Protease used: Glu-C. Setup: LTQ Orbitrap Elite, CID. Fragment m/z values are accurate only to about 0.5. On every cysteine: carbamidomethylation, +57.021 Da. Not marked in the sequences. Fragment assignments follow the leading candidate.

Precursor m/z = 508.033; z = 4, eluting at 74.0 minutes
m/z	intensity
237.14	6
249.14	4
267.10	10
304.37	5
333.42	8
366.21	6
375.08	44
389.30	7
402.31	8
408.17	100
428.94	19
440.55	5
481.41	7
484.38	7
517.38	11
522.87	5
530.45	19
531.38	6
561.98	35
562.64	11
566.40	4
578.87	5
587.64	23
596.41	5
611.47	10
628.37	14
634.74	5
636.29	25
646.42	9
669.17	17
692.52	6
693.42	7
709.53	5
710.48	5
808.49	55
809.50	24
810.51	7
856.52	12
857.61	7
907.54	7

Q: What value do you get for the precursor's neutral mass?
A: 2028.103 Da, i.e. (m/z − 1.00728) × 4.

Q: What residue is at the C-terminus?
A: E = glutamate.

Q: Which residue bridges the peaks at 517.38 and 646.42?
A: Gap 129.04: glutamate (E), residue mass 129.04.

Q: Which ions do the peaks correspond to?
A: 517.38 y4+; 646.42 y5+; 856.52 y7+; 428.94 y7++; 561.98 y9++; 375.08 y9+++; 611.47 y10++; 408.17 y10+++; 669.17 y11++; 530.45 b4+; 693.42 b5+; 808.49 b6+; 907.54 b7+; 522.87 b8++; 587.64 b9++; 636.29 b10++; 692.52 b11++; 484.38 y8-H2O++; 531.38 b4+ M+1; 809.50 b6+ M+1; 857.61 y7+ M+1

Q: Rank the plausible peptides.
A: FRLLYDVHEPIEKKIE
Conf.: firm